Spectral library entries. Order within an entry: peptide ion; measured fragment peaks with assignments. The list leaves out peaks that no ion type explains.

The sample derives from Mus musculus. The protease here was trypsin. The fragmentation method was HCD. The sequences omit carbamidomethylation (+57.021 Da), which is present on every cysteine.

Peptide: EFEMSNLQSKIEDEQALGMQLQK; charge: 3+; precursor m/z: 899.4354
  (101.071,217) imm Q
  (102.055,370) a1
  (104.053,150) imm M
  (120.081,319) imm F
  (129.102,391) y1-H2O
  (130.086,138) y1-NH3
  (147.113,232) y1
  (202.082,158) internal SN
  (216.134,162) internal SK
  (228.135,75) internal NL
  (242.150,200) internal LQ
  (245.077,197) internal ED
  (249.123,1000) a2
  (257.160,140) y2-H2O
  (258.145,289) y2-NH3
  (259.108,496) b2-H2O
  (261.090,87) internal EM
  (275.171,254) y2
  (277.118,424) b2
  (315.166,90) internal SNL
  (317.128,228) internal GMQ
  (329.145,329) internal EQA
  (333.123,69) internal MSN
  (373.134,95) internal DEQ
  (388.150,573) b3-H2O
  (388.255,329) y3
  (406.161,382) b3
  (430.213,163) internal LGMQ
  (443.227,65) internal SNLQ
  (499.286,119) y4-NH3
  (516.315,202) y4
  (519.192,131) b4-H2O
  (606.223,66) b5-H2O
  (647.358,160) y5
  (704.376,938) y6
  (817.460,542) y7
  (833.350,176) b7-H2O
  (888.497,453) y8
  (999.534,97) y9-NH3
  (1016.554,79) y9
  (1080.551,68) y19++
  (1081.052,120) y19++ 13C
  (1145.602,97) y10
  (1260.621,96) y11
  (1389.674,117) y12
  (1502.747,68) y13
ID confidence: 0.99

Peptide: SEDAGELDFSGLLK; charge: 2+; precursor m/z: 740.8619
  (102.055,142) imm E
  (120.081,313) imm F
  (129.102,184) y1-H2O
  (130.086,69) y1-NH3
  (147.112,153) y1
  (159.076,142) internal DA-CO
  (187.071,364) internal DA
  (189.086,756) a2
  (199.071,146) b2-H2O
  (201.123,114) internal LD-CO
  (217.081,885) b2
  (229.118,141) internal LD
  (244.092,142) internal DAG
  (245.076,130) internal ED
  (258.108,80) internal AGE
  (260.196,176) y2
  (292.128,76) internal FSG
  (314.097,146) b3-H2O
  (332.108,1000) b3
  (373.134,108) internal EDAG
  (373.280,73) y3
  (385.134,89) b4-H2O
  (403.143,84) b4
  (405.213,65) internal FSGL
  (430.301,232) y4
  (442.154,74) b5-H2O
  (517.333,208) y5
  (664.400,365) y6
  (779.429,441) y7
  (892.512,496) y8
  (1021.551,150) y9
  (1078.574,512) y10
  (1149.614,193) y11
  (1264.641,265) y12
ID confidence: 0.99

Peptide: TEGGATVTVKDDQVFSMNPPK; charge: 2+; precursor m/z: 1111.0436
  (101.072,35) imm Q
  (120.081,64) imm F
  (129.102,58) y1-H2O
  (147.113,60) y1
  (226.155,44) y2-H2O
  (231.097,49) b2
  (244.093,31) internal DQ
  (244.166,216) y2
  (287.135,39) internal GGAT
  (323.208,77) y3-H2O
  (341.219,1000) y3
  (398.167,99) b5-H2O
  (416.180,50) b5
  (438.235,126) y4-NH3
  (455.261,124) y4
  (499.216,95) b6-H2O
  (598.283,131) b7-H2O
  (616.294,49) b7
  (673.335,99) y6
  (699.330,80) b8-H2O
  (703.346,32) y12++
  (798.399,36) b9-H2O
  (803.397,31) y14++
  (820.401,102) y7
  (903.455,48) y16++
  (996.003,77) y19++
  (1047.533,49) y9
  (1102.034,58) precursor-H2O++
  (1162.557,41) y10
  (1174.560,36) b12
  (1277.587,95) y11
  (1401.686,32) b14
  (1405.679,149) y12
  (1504.749,72) y13
  (1605.793,130) y14
  (1880.866,84) b18
ID confidence: 0.99

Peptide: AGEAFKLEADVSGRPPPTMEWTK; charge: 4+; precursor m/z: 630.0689
  (101.072,224) a2
  (102.056,404) imm E
  (120.081,333) imm F
  (129.066,299) b2
  (129.103,1000) y1-H2O
  (130.087,107) y1-NH3
  (147.113,179) y1
  (159.092,382) imm W
  (248.161,197) y2
  (258.109,262) b3
  (314.171,90) internal LEA
  (434.240,105) y3
  (693.846,435) y12++
  (743.378,226) y13++
  (800.889,150) y14++
  (836.413,148) y15++
  (846.437,91) b8
  (900.931,221) y16++
  (957.478,228) y17++
  (1032.505,102) b10
  (1086.528,139) y9
ID confidence: 0.99